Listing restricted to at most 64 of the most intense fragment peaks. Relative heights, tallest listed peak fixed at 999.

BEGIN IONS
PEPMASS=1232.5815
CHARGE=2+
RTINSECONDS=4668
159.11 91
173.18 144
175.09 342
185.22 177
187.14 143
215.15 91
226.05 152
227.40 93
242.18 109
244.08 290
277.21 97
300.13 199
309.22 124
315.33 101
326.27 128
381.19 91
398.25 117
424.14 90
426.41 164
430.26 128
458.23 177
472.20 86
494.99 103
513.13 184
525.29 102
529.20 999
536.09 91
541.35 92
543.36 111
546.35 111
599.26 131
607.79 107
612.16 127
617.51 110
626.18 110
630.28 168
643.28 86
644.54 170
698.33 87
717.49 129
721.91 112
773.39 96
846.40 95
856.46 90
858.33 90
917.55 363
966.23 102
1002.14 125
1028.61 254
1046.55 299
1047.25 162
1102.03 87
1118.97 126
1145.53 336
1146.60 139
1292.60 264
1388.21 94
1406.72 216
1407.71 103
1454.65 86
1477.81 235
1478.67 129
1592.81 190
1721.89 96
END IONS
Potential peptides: {"LADAGDTVEDANFVEAMADAGILR": "99%"}
Monoisotopic mass: 2463.1588 Da | Error: -4.2 ppm | Explained intensity: 51% | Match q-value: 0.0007 | Taxon: Homo sapiens | Measured neutral mass: 2463.148 Da | Cleavage: one end was not made by the enzyme
Annotated peaks: 175.09 = y1, 185.22 = b2, 300.13 = b3, 458.23 = y4, 525.29 = b6-H2O, 529.20 = y5, 543.36 = b6, 644.54 = y6 or b7, 698.33 = y7-NH3, 846.40 = y8, 917.55 = y9, 1028.61 = y10-H2O, 1046.55 = y10, 1145.53 = y11, 1146.60 = y11 isotope, 1292.60 = y12, 1406.72 = y13, 1407.71 = y13 isotope, 1477.81 = y14, 1478.67 = y14 isotope, 1592.81 = y15, 1721.89 = y16

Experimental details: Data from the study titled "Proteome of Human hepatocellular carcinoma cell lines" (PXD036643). Sample source (organism): Homo sapiens. Conditions of this sample: run type: fraction series; strain: HCCLM3; material: cultured cells; health: hepatocellular carcinoma; medium: DMEM with 10% fetal bovine serum; extract: whole-cell lysate tryptic peptides, high-pH reversed-phase fractionated; fraction: 3. Proteins were subjected to digestion with trypsin. Recorded with HCD fragmentation (instrument: Q Exactive HF). Expect fragment mass errors of up to 0.5 m/z.